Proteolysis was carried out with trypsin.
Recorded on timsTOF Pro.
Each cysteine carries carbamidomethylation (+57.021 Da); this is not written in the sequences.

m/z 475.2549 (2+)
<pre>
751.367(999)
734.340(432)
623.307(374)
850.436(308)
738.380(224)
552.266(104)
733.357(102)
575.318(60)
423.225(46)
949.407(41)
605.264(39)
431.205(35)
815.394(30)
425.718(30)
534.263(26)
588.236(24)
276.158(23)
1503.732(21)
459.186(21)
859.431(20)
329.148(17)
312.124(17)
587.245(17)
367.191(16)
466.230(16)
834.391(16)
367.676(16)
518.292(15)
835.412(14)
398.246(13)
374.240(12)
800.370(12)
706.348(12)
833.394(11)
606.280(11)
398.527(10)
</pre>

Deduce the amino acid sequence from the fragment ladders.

In neutral form, the 2+ precursor at m/z 475.2549 has a mass of 948.495 Da.

y ladder, starting at 19.018 for water plus a proton, read from the C-terminus:
y2 276.158: +257.140 = perhaps E + K, or R + T (order unknown)
y3 423.225: +147.067 = F
y4 552.266: +129.041 = E
y5 623.307: +71.041 = A
y6 751.367: +128.060 = Q
y7 850.436: +99.069 = V
Mass difference, last y ion to MH+: 99.07 = V

Together the steps give VVQAEF[257.140 Da], with each open stretch written as its mass.

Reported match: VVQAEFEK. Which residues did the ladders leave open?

- EK: calculated 257.138, observed 257.140
Peptide mass: 948.492 Da (calculated).

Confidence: 99%
Peak annotations: 276.16 is y2, 423.23 is y3, 552.27 is y4, 623.31 is y5, 751.37 is y6, 850.44 is y7, 425.72 is y7^2, 398.25 is b4, 534.26 is y4-18, 606.28 is y5-17, 733.36 is y6-18, 734.34 is y6-17, 367.68 is y6-17^2, 833.39 is y7-17, 329.15 is int(QAE)